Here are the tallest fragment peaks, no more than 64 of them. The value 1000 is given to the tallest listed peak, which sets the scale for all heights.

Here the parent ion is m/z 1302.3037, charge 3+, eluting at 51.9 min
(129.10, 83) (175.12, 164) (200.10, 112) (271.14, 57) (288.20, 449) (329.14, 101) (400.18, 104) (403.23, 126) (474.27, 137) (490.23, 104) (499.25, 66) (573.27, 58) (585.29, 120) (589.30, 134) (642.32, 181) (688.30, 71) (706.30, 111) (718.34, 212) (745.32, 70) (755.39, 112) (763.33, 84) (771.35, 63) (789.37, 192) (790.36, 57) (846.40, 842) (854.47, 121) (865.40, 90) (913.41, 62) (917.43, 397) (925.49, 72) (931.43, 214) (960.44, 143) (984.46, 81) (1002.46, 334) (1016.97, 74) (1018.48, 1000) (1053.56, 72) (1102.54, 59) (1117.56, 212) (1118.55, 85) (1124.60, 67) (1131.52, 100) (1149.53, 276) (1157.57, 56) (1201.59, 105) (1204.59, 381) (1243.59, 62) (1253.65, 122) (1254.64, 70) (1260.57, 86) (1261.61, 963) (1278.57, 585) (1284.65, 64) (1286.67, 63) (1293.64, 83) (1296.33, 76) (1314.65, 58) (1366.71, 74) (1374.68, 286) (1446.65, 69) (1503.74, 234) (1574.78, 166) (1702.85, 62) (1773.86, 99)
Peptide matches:
* AGVDFSEGPAAFEPASTLDGLVAQAEIGSVTAGAEDADIR	secure, 99%
Modifications: none | Formula: C168H262N44O63 | Error: +6.2 ppm | Matched intensity: 81% | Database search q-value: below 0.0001 | Protein: Hydroxylamine reductase (hcp, A0A0H3A6S9) | Protein positions: 127-166 | Precursor neutral mass: 3903.889 Da | Order taken from the database: A1-F5, S6-E7, P9-A10, P14-A15, S16-V22
Peak assignments: 175.12 -> y1, 200.10 -> internal-AQ, 271.14 -> internal-AQA, 288.20 -> y2, 329.14 -> internal-QAE, 400.18 -> internal-AQAE, 403.23 -> y3, 474.27 -> y4, 490.23 -> b5, 585.29 -> internal-PASTLD, 589.30 -> y5, 688.30 -> b7-18, 706.30 -> b7, 718.34 -> y6, 745.32 -> b8-18, 763.33 -> b8, 771.35 -> y7-18, 789.37 -> y7, 846.40 -> y8, 913.41 -> b10-18, 917.43 -> y9, 931.43 -> b10, 984.46 -> b11-18, 1002.46 -> b11, 1018.48 -> y10, 1117.56 -> y11, 1131.52 -> b12-18, 1149.53 -> b12, 1204.59 -> y12, 1243.59 -> y13-18, 1260.57 -> b13-18, 1261.61 -> y13, 1278.57 -> b13, 1374.68 -> y14, 1446.65 -> b15, 1503.74 -> y15, 1574.78 -> y16, 1702.85 -> y17, 1773.86 -> y18

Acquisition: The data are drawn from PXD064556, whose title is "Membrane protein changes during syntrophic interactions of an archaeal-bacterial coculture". Species in the dataset: Nitratidesulfovibrio vulgaris str. Hildenborough and Methanococcus maripaludis S2. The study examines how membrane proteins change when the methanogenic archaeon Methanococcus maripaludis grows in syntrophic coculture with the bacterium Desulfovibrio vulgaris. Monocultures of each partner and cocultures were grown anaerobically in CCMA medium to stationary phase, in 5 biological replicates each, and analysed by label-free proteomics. Sample conditions: material: whole cells; medium: CCMA medium, anaerobic, 37 °C; time: stationary phase. Enzyme used for proteolysis: trypsin. Recorded with HCD fragmentation (instrument: Orbitrap Exploris 480).